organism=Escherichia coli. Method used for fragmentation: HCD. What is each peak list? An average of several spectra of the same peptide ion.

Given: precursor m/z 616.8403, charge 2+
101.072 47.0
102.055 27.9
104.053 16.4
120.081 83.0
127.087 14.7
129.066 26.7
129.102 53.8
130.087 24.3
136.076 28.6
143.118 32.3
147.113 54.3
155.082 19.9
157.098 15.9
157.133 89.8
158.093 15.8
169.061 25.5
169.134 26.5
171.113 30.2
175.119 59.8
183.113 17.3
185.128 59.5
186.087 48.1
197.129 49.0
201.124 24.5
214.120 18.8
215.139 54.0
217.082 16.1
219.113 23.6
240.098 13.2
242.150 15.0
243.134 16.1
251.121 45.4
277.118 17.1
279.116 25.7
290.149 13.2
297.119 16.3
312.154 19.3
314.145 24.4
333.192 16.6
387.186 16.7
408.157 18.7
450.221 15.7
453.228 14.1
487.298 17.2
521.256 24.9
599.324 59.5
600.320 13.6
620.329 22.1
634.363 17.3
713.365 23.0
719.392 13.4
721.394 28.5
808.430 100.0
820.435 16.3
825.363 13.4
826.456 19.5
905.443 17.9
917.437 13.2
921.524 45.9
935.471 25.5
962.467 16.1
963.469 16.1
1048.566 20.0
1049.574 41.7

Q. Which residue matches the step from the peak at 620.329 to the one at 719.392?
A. The gap is 99.063, which matches valine (V), residue mass 99.068.

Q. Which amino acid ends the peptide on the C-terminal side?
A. K, that is, lysine.

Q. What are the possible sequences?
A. ALLDTVVATSDK
Assignment confidence: firm, 99%

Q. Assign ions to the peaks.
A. 147.113 is y1; 450.221 is y4; 521.256 is y5; 620.329 is y6; 719.392 is y7; 820.435 is y8; 935.471 is y9; 1048.566 is y10; 185.128 is b2; 129.102 is y1-H2O; 130.087 is y1-NH3; 157.133 is a2

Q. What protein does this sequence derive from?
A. RNA 2'-phosphotransferase (kptA, P39380), residues 56 to 67.

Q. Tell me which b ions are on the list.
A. b2.

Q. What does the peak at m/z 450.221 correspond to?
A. Ion y4 is the peak at m/z 450.221: the last 4 residues (TSDK), charge 1+.